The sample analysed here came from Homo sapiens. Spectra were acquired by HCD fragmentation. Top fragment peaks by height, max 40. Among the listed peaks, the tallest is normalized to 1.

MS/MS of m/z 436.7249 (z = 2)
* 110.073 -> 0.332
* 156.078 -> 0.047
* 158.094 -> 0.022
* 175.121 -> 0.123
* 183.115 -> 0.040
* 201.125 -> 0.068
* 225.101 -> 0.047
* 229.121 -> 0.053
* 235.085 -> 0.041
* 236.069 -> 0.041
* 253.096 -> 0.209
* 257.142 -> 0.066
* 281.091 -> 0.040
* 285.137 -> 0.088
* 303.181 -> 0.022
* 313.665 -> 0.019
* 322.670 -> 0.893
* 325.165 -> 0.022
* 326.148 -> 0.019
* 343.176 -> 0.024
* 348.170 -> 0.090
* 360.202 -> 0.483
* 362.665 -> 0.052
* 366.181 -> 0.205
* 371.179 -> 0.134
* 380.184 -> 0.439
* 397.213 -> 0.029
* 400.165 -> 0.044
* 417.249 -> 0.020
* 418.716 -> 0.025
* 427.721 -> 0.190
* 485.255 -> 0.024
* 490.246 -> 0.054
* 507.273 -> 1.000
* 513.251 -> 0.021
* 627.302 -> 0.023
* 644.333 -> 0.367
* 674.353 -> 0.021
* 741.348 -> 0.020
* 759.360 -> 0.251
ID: IDHFGQR
Posterior probability: 99%
PTMs: none; Elemental formula: C38H57N13O11; Calculated monoisotopic mass: 871.4300 Da; Intensity explained: 93%; Neutral mass: 871.435 Da; Stretches of unproven order: none
Fragment annotation: 110.073 [H immonium], 158.094 [y1-NH3], 175.121 [y1], 201.125 [a2], 225.101 [DH-CO internal], 229.121 [b2], 253.096 [DH internal], 257.142 [HF-CO internal], 285.137 [HF internal], 303.181 [y2], 322.670 [y5^2], 343.176 [y3-NH3], 348.170 [b3-H2O], 360.202 [y3], 366.181 [b3], 371.179 [y6-H2O^2], 380.184 [y6^2], 400.165 [DHF internal], 427.721 [p-H2O^2], 485.255 [a4], 490.246 [y4-NH3], 507.273 [y4], 513.251 [b4], 627.302 [y5-NH3], 644.333 [y5], 741.348 [y6-H2O], 759.360 [y6]